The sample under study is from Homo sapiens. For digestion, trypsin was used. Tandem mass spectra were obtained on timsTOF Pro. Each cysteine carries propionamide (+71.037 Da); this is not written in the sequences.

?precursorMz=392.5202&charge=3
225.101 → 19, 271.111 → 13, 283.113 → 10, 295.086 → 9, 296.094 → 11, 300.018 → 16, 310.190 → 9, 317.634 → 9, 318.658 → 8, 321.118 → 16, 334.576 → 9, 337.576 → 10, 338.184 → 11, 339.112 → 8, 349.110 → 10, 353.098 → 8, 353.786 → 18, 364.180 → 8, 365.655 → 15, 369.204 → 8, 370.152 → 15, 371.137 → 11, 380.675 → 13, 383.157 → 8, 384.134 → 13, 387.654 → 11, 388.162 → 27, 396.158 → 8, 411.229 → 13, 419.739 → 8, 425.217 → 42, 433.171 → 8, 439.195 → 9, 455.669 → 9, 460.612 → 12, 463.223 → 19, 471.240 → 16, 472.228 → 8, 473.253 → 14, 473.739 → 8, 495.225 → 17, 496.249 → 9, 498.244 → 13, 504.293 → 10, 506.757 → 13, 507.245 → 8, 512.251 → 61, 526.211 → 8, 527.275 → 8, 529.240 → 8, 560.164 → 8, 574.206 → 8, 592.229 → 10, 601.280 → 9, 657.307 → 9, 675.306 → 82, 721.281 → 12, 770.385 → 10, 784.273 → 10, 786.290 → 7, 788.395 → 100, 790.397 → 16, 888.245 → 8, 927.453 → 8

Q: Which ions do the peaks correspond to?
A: y2+ +YR 338.184; y3+ +S 425.217; y4+ +S 512.251; y5+ +Y 675.306; y6+ +I 788.395; y7++ +H 463.223; b3+ +YSH 388.162; y4-NH3+ 495.225; y5-H2O+ 657.307; y6-H2O+ 770.385; b3-H2O+ 370.152; int. SH 225.101

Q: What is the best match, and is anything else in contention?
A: YSHIYSSYR
Assignment confidence: very high
Not ruled out: -

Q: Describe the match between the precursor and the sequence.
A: Computed m/z 392.5209, giving -1.7 ppm error.

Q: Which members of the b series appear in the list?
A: b3.

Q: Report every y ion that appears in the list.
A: y2, y3, y4, y5, y6 and y7.